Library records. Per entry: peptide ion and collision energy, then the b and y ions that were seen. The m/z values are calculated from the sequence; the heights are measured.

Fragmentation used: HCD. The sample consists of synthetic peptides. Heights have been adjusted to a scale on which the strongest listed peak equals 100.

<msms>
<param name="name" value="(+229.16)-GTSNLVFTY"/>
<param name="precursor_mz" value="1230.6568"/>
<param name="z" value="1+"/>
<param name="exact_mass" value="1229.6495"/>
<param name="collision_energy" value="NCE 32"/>
<mz_values>283.129 287.192 388.239 475.271 589.314 702.398 801.467 948.535 1049.583</mz_values>
<intensity_values>1 4 7 9 63 100 93 40 16</intensity_values>
<ann>"y2" "b1" "b2" "b3" "b4" "b5" "b6" "b7" "b8"</ann>
</msms>

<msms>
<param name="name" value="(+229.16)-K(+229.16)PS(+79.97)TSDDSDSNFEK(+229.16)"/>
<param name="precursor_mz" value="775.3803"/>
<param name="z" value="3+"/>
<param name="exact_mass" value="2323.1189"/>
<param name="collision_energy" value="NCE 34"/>
<mz_values>294.218 326.697 342.744 376.276 426.243 476.767 505.318 577.797 587.428 635.310 652.387 766.430 779.856 836.877 853.462 968.489 1055.521 1170.548 1285.575 1473.654</mz_values>
<intensity_values>100 1 4 57 5 3 46 23 56 26 35 20 3 3 40 7 24 11 3 3</intensity_values>
<ann>"b1^2+" "y3^2+" "b2^2+" "y1" "b3^2+" "b4^2+" "y2" "b6^2+" "b1" "b7^2+" "y3" "y4" "b10^2+" "b11^2+" "y5" "y6" "y7" "y8" "y9" "y11"</ann>
</msms>

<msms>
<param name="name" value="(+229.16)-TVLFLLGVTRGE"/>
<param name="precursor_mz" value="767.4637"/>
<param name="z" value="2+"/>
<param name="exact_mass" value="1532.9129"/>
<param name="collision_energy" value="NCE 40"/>
<mz_values>148.060 205.082 331.218 361.183 430.286 462.231 543.370 561.299 602.358 618.321 665.426 690.439 693.937 731.405 803.523 844.489 916.607 973.628 991.557 1072.697 1104.641 1173.745 1203.710</mz_values>
<intensity_values>1 5 95 10 81 10 81 5 3 30 16 100 3 27 77 27 20 35 39 6 37 2 28</intensity_values>
<ann>"y1" "y2" "b1" "y3" "b2" "y4" "b3" "y5" "y11^2+" "y6" "b10^2+" "b4" "b11^2+" "y7" "b5" "y8" "b6" "b7" "y9" "b8" "y10" "b9" "y11"</ann>
</msms>

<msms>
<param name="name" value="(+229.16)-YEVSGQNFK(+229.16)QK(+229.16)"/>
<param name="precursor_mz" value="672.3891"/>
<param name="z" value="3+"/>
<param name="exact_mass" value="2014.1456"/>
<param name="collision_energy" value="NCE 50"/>
<mz_values>376.276 393.234 504.334 522.276 621.345 708.377 765.398 861.592 893.457 1007.500 1154.568</mz_values>
<intensity_values>31 53 22 100 30 18 10 3 13 11 3</intensity_values>
<ann>"y1" "b1" "y2" "b2" "b3" "b4" "b5" "y3" "b6" "b7" "b8"</ann>
</msms>

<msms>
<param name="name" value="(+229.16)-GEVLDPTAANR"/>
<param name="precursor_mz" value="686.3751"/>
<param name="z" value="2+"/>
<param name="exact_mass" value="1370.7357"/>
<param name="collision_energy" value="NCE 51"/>
<mz_values>175.119 287.192 289.162 360.199 416.234 431.236 515.303 532.284 628.387 629.337 743.414</mz_values>
<intensity_values>52 29 6 6 100 7 50 3 17 39 47</intensity_values>
<ann>"y1" "b1" "y2" "y3" "b2" "y4" "b3" "y5" "b4" "y6" "b5"</ann>
</msms>

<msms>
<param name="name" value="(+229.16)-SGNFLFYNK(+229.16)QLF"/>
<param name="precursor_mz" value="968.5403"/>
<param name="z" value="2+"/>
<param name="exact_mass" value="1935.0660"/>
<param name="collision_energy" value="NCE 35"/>
<mz_values>166.086 317.202 374.224 488.267 635.335 748.419 764.487 765.429 829.459 878.530 886.001 895.488 1041.593 1058.551 1172.594 1188.661 1301.745 1448.814 1619.878</mz_values>
<intensity_values>5 30 16 53 77 81 25 60 100 35 33 73 36 25 22 32 17 7 4</intensity_values>
<ann>"y1" "b1" "b2" "b3" "b4" "b5" "y4" "b9^2+" "b10^2+" "y5" "b11^2+" "b6" "y6" "b7" "b8" "y7" "y8" "y9" "y11"</ann>
</msms>

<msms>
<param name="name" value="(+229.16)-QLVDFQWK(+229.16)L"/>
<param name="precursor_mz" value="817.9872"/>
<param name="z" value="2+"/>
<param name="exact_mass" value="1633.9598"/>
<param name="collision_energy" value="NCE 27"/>
<mz_values>358.229 471.313 489.360 570.381 675.439 685.408 752.440 803.498 832.477 950.566 960.535 1065.593 1146.615 1164.661 1277.745</mz_values>
<intensity_values>47 32 23 40 20 89 100 16 14 70 20 33 10 24 22</intensity_values>
<ann>"b1" "b2" "y2" "b3" "y3" "b4" "b8^2+" "y4" "b5" "y5" "b6" "y6" "b7" "y7" "y8"</ann>
</msms>

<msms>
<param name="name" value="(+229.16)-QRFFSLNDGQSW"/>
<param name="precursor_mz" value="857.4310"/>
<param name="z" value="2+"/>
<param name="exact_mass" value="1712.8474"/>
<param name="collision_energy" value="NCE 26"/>
<mz_values>205.097 292.129 358.229 477.209 514.330 561.817 619.330 647.841 706.279 711.870 755.386 808.467 895.499 906.395 1008.583 1122.626 1237.653 1294.674 1356.633 1422.733 1509.765</mz_values>
<intensity_values>3 9 2 2 2 4 100 5 3 36 44 5 2 2 4 5 12 4 2 10 3</intensity_values>
<ann>"y1" "y2" "b1" "y4" "b2" "b7^2+" "b8^2+" "b9^2+" "y6" "b10^2+" "b11^2+" "b4" "b5" "y8" "b6" "b7" "b8" "b9" "y11" "b10" "b11"</ann>
</msms>

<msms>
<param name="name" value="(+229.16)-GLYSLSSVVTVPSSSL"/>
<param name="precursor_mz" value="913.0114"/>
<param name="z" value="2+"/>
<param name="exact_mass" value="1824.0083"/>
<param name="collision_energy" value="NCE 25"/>
<mz_values>219.134 306.166 393.198 490.251 563.339 589.319 650.371 763.455 789.435 850.487 937.519 1036.588 1135.656 1236.704 1335.772</mz_values>
<intensity_values>2 3 2 100 1 4 2 3 2 3 5 10 13 9 14</intensity_values>
<ann>"y2" "y3" "y4" "y5" "b3" "y6" "b4" "b5" "y8" "b6" "b7" "b8" "b9" "b10" "b11"</ann>
</msms>

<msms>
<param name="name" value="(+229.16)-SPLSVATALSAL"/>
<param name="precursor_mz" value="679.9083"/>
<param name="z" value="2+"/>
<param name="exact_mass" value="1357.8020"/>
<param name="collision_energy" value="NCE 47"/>
<mz_values>132.102 203.139 317.202 414.255 527.339 614.371 713.440 784.477 885.524 956.561</mz_values>
<intensity_values>8 4 25 2 28 100 42 25 7 2</intensity_values>
<ann>"y1" "y2" "b1" "b2" "b3" "b4" "b5" "b6" "b7" "b8"</ann>
</msms>

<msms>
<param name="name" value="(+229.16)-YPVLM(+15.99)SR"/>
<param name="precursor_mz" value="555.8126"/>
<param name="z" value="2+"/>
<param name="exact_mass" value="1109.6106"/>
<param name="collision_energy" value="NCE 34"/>
<mz_values>175.119 262.151 359.699 393.234 490.286 522.270 589.355 621.339 702.439 718.392 849.474 936.506</mz_values>
<intensity_values>30 14 2 100 5 1 33 1 34 38 5 3</intensity_values>
<ann>"y1" "y2" "y6^2+" "b1" "b2" "y4" "b3" "y5" "b4" "y6" "b5" "b6"</ann>
</msms>